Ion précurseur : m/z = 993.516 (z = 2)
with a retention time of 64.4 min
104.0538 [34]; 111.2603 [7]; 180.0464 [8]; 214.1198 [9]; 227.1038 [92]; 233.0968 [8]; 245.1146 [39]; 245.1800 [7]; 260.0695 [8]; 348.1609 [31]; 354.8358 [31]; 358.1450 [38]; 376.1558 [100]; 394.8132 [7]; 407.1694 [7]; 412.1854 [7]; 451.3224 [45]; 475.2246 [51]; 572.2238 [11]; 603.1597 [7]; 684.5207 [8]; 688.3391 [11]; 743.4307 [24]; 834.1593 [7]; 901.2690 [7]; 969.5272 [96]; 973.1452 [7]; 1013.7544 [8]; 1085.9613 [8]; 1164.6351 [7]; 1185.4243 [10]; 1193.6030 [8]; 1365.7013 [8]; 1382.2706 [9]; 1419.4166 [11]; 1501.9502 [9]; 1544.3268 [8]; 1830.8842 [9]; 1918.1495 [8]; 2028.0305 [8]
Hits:
* (+42.01)-TTMVNVDTLPEYEK(+304.21) | almost certain, 99%
Monoisotopic mass: 1984.9988 Da; Share of listed intensity explained: 70%; Bonds covered: 7 of 13; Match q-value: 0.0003; Organism: Mus musculus; Order taken from the database: T1-T2, N5-V6, D7-L9, P10-E11, Y12-E13
Interpreted peaks:
* 104.0538 = Imm-M
* 214.1198 = internal VN
* 227.1038 = b2-H2O
* 233.0968 = internal TM
* 245.1146 = b2
* 348.1609 = a3
* 358.1450 = b3-H2O
* 376.1558 = b3
* 451.3224 = y1
* 475.2246 = b4
* 688.3391 = b6
* 743.4307 = y3
* 969.5272 = y5

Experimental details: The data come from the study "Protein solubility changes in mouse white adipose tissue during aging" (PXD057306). Sample from Mus musculus. Recorded for this sample: run type: fraction series; material: white adipose tissue; fraction: basic pH reverse phase fraction 19. Proteolysis: trypsin. Acquired on Q Exactive HF with HCD.